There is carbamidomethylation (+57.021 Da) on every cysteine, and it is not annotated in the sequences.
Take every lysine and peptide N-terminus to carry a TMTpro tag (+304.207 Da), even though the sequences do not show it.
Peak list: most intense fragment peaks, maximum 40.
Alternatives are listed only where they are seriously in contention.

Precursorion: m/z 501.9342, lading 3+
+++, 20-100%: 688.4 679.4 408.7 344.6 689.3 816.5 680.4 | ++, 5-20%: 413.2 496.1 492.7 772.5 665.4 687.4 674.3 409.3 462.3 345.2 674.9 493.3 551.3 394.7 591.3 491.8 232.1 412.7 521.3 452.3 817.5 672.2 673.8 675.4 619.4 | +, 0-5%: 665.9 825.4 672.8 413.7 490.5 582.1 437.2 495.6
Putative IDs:
#1 FVQHPEASER [99%]
Monoisotopic mass: 1502.7802 Da; Share of listed intensity explained: 69%; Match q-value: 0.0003; Neutral mass: 1502.781 Da; Residues whose order the peaks leave open: A7-E9
Assignments: 344.6 y6++; 408.7 b4++; 413.2 y7++; 452.3 b1; 462.3 y4; 496.1 p-H2O+++; 551.3 b2; 591.3 y5; 665.4 b9++; 679.4 b3; 680.4 b3 iso1; 688.4 y6; 689.3 y6 iso1; 816.5 b4; 817.5 b4 iso1; 825.4 y7

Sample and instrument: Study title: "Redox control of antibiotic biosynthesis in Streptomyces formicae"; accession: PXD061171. Organism(s): Streptomyces formicae. Conditions of this sample: material: whole-cell biomass; medium: SFM agar; time: 5 days growth. Cleaved with trypsin. Peptides were fragmented with CID and the spectra were recorded on Orbitrap Eclipse. Fragments were measured at unit resolution, so match them within 0.5 m/z.